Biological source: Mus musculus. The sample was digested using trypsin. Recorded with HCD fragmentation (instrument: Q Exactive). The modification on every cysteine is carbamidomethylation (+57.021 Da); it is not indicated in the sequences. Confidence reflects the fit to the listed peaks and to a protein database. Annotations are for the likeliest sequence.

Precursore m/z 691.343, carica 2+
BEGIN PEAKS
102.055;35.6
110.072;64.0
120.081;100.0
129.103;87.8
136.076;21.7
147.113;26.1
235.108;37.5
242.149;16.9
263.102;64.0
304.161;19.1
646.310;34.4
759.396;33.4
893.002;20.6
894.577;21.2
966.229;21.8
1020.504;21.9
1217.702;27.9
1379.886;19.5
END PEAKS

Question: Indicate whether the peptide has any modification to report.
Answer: None.

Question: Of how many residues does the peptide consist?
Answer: 11 residues in total.

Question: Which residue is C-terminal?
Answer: Arginine (R).

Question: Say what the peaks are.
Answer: y2 304.161, y5 646.310, y6 759.396, y8 1020.504, b2 263.102, a2 235.108, imm E 102.055, imm F 120.081

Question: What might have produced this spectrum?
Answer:
#1 DFVNFILNDER, 0.99